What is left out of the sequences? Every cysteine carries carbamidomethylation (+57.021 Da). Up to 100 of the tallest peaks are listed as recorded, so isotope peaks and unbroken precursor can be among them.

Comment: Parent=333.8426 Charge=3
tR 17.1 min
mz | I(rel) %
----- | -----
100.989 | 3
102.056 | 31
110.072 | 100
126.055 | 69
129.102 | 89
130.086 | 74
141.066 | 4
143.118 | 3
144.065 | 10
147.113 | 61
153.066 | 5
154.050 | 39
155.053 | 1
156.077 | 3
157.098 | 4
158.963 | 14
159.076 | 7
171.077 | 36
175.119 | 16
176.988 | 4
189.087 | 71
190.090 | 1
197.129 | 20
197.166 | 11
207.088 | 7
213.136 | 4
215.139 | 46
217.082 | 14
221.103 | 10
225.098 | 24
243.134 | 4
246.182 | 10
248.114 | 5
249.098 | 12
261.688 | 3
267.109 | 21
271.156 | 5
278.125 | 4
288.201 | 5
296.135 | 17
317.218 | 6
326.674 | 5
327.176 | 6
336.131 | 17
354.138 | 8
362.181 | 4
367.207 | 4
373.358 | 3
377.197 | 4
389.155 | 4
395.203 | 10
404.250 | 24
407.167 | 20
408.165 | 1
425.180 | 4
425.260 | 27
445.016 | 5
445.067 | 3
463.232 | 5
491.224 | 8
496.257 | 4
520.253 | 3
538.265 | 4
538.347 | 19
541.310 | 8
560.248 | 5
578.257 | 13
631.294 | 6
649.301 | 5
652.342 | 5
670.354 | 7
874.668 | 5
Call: SELEHSAVK
Conf.: almost certain
Competing matches: none
PTMs: none | Theoretical neutral mass: 998.5033 Da | Error: +2.7 ppm | Intensity explained: 52% | Bonds covered: 7 of 8 | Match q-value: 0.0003 | Precursor neutral mass: 998.506 Da | Order not fixed by the main ion series: S1-E2
Explained peaks: 102.056 (imm E) | 110.072 (imm H) | 129.102 (y1-18) | 130.086 (y1-17) | 147.113 (y1) | 189.087 (a2) | 190.090 (a2 13C) | 217.082 (b2) | 246.182 (y2) | 271.156 (y5(2+)) | 278.125 (internal HSA-18) | 296.135 (internal HSA) | 317.218 (y3) | 326.674 (y6-18(2+)) | 336.131 (internal EHS-18) | 354.138 (internal EHS) | 395.203 (internal HSAV) | 404.250 (y4) | 425.180 (internal EHSA) | 541.310 (y5) | 578.257 (b5-18) | 652.342 (y6-18) | 670.354 (y6)

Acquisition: Experimental condition: material: cell pellet. Peptides were produced with trypsin as the protease. The experiment used Q Exactive as its mass spectrometer.